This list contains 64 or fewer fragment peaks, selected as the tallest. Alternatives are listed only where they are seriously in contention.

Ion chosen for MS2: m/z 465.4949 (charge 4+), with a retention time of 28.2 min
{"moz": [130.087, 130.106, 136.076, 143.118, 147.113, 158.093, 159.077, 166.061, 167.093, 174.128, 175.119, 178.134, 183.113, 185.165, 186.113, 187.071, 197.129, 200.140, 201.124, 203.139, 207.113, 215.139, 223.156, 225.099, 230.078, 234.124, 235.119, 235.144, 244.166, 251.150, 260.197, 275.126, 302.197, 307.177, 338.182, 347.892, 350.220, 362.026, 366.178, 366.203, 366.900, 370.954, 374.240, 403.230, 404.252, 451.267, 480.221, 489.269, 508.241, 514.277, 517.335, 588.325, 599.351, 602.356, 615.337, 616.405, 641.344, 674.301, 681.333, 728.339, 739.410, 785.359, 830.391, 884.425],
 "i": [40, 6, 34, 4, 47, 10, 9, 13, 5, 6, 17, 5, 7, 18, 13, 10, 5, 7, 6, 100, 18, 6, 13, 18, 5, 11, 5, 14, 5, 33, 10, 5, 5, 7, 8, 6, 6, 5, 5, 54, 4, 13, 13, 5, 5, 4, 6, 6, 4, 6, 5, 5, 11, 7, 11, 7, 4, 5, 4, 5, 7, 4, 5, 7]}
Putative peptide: (+57.02)-VLHSFGEGVHHLDNLK
ID confidence: 0.50
Not ruled out: VLHSFGEGVH(+57.02)HLDNLK 0.05; VLHSFGE(+57.02)GVHHLDNLK 0.05; VLH(+57.02)SFGEGVHHLDNLK 0.05; other 0.35
The peaks do not settle the modification site.
What each peak is (first sequence):
ion	m/z
y1-NH3	130.087
y1	147.113
y2	260.197
y3	374.240
y4	489.269
y5	602.356
b5	641.344
y6	739.410
b8	884.425

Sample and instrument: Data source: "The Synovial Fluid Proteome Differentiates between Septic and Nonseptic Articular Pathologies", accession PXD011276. Species: Equus caballus. Recorded for this sample: material: synovial fluid; health: healthy; collection: post mortem, abattoir; extract: ProteoMiner low-abundance protein enrichment, on-bead tryptic digest. Digested with trypsin. Instrument of acquisition: Q Exactive.